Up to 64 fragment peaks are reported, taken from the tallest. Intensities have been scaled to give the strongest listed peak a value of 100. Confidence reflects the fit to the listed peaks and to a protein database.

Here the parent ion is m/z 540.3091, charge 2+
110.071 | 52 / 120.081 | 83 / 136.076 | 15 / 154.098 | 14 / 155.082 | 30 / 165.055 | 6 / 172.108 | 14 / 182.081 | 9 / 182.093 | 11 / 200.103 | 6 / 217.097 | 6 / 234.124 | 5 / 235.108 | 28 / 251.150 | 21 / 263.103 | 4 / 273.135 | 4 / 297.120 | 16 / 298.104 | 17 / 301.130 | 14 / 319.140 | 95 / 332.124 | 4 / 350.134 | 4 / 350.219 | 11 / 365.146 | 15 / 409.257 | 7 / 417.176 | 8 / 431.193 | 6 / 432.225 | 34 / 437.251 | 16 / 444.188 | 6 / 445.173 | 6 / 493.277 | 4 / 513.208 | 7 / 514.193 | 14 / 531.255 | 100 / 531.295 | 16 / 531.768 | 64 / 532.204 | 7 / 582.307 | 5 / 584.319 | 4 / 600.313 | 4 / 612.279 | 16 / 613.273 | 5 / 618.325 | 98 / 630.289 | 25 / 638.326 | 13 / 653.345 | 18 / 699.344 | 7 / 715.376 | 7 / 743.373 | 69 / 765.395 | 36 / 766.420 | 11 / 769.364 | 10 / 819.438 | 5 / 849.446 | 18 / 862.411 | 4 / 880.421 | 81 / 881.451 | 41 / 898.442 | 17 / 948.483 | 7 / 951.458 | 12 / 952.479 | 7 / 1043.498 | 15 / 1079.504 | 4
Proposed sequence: IEHIIENIV, probability 40%
Measured neutral mass: 1078.604 Da
Ion assignments:
110.071 immonium H
849.446 b7
531.295 precursor-H2O²⁺
493.277 b4
Probable second peptide in the scan: QADFSVLHY [z=2] - y1 182.081, b2 200.103, y2 319.140, y3 432.225, y5 618.325, y6 765.395, y7 880.421, b8 898.442, y8 951.458

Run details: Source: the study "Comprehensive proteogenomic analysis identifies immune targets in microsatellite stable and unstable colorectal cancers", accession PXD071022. This sample is of Homo sapiens origin. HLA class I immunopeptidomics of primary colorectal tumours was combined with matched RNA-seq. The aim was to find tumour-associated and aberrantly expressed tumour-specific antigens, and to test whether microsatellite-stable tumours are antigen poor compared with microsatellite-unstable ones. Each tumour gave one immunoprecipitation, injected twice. Proteolytic digestion was not part of the sample preparation. Instrument used: Orbitrap Ascend.